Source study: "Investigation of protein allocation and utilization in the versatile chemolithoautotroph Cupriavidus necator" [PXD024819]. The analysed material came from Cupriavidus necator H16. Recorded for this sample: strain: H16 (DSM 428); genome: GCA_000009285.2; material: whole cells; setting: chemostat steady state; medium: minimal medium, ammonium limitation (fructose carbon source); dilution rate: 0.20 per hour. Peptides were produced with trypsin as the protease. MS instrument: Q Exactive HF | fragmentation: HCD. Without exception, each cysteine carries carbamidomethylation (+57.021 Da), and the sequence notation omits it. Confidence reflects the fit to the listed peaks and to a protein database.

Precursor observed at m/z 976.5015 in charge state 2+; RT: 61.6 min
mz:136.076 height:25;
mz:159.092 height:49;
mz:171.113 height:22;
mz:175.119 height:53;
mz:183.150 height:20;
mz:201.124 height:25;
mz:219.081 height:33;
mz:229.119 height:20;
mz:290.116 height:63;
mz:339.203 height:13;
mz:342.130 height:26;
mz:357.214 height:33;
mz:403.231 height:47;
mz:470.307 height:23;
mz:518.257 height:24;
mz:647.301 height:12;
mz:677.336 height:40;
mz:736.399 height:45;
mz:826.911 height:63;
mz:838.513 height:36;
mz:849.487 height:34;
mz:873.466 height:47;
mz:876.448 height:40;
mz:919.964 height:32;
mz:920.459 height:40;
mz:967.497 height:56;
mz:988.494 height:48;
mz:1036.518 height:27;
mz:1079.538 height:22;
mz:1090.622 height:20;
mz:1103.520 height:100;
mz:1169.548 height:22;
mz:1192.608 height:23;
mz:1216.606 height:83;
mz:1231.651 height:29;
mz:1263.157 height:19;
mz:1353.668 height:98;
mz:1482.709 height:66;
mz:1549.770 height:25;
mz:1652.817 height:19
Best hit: LSVGIEHIDDLIEDLDR (99%)
Precursor error: -0.7 ppm | Intensity explained: 73% | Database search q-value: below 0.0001 | Protein match: Aminotransferase class I/II-fold pyridoxal phosphate-dependent enzyme (metY2, Q0JZ13) | Position in protein: 403-419 | Organism: Cupriavidus necator | Measured neutral mass: 1950.988 Da
Ions assigned:
171.113	int GI
175.119	y1
201.124	b2
229.119	int ID
339.203	b4-H2O
357.214	b4
403.231	y3
518.257	y4
647.301	y5
677.336	y11(2+)
736.399	b7
826.911	y14(2+)
849.487	b8
873.466	y7
876.448	y15(2+)
919.964	y16(2+)
920.459	y16(2+) iso1
967.497	prec-H2O(2+)
988.494	y8
1079.538	b10
1103.520	y9
1216.606	y10
1353.668	y11
1482.709	y12
1549.770	b14
1652.817	y14